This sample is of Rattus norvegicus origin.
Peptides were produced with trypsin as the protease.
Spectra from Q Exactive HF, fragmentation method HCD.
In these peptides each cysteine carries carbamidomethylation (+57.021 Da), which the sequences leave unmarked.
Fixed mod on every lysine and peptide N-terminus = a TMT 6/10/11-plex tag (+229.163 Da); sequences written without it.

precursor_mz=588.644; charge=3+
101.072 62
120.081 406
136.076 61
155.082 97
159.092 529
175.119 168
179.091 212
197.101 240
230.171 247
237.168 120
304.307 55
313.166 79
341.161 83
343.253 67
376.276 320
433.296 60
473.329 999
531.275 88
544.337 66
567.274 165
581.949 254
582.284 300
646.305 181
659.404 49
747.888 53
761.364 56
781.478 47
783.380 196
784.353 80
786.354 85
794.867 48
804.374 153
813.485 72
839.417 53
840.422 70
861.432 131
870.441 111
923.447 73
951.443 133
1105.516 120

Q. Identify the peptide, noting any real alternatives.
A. WDN(deam)GTFPGWPK (prob. 0.99)

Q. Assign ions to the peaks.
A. 376.276 (y1) | 473.329 (y2) | 237.168 (y2²⁺) | 659.404 (y3) | 813.485 (y5) | 531.275 (b2) | 646.305 (b3) | 804.374 (b5) | 951.443 (b6) | 1105.516 (b8) | 923.447 (a6) | 155.082 (internal-PG) | 341.161 (internal-PGW) | 120.081 (F immonium) | 159.092 (W immonium) | 230.171 (intact tag)

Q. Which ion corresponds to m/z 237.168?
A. Peak at m/z 237.168, assigned y2²⁺: the last 2 residues (PK), charge 2+.